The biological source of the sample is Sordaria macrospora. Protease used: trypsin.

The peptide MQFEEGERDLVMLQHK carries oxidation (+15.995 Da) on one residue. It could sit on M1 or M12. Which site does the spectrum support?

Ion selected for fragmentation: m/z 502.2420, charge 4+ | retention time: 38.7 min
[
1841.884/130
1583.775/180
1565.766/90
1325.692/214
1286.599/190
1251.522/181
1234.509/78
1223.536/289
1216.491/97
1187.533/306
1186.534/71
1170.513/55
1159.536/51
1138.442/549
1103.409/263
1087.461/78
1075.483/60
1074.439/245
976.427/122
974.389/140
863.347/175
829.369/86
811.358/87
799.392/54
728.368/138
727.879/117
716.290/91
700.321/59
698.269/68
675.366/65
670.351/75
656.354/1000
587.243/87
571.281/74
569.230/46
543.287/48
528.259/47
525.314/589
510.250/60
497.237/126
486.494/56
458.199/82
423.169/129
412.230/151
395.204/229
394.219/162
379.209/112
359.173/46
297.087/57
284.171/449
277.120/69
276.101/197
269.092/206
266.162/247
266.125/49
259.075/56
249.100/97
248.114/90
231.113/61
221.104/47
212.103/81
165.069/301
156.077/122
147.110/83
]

Take y5 at 656.354, b9 at 1138.442 and y11 at 1325.692: this evidence fits M1 and not M12. The modification is assigned to M1: M[Oxidation]QFEEGERDLVMLQHK.

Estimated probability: 99%
Assignments: [(212.103, "b2-CH4SO"), (259.075, "b2-NH3"), (266.125, "int QH"), (266.162, "y2-H2O"), (276.101, "b2"), (277.120, "int FE"), (284.171, "y2"), (359.173, "b3-CH4SO"), (379.209, "int LQH"), (394.219, "y3-H2O"), (395.204, "y3-NH3"), (412.230, "y3"), (423.169, "b3"), (458.199, "int GERD"), (510.250, "int MLQH"), (525.314, "y4"), (656.354, "y5"), (727.879, "y12²⁺"), (1074.439, "b9-CH4SO"), (1138.442, "b9"), (1187.533, "b10-CH4SO"), (1223.536, "a10"), (1234.509, "b10-NH3"), (1251.522, "b10"), (1286.599, "b11-CH4SO"), (1325.692, "y11"), (1565.766, "y13-H2O"), (1583.775, "y13"), (1841.884, "y15-NH3")]